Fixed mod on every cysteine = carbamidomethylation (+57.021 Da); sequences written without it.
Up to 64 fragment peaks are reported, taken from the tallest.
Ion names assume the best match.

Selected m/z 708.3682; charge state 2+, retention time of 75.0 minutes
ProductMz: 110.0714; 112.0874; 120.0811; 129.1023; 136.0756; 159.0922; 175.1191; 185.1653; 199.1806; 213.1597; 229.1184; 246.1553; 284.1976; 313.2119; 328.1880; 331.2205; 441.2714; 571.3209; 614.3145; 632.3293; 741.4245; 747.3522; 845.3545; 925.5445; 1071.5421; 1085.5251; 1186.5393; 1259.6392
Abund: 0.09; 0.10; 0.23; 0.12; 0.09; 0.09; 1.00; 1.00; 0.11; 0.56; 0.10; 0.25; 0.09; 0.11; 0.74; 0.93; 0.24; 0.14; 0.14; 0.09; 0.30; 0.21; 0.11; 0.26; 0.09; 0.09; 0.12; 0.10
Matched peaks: 112.0874 [immonium R-NH3]; 159.0922 [immonium W]; 175.1191 [y1]; 185.1653 [a2]; 213.1597 [b2]; 229.1184 [internal-DL]; 313.2119 [y2-H2O]; 328.1880 [b3]; 331.2205 [y2]; 441.2714 [b4]; 614.3145 [y4-H2O]; 632.3293 [y4]; 747.3522 [y5]; 845.3545 [y6-NH3]; 1085.5251 [b9]; 1186.5393 [y9-NH3]
Match: IVDLLDDWDRR
How sure: 99%
Next best: none found
Modified residues: none
Elemental formula: C62H98N18O20
Precursor mass error: +1.0 ppm
Bonds covered: 7 of 10
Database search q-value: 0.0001

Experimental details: Taxon: Microbacterium sp. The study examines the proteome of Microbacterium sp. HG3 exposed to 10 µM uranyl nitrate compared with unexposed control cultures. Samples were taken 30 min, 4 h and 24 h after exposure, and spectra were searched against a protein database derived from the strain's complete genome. The sample: strain: HG3. Digestion of the proteins employed trypsin. Data were collected on Q Exactive HF.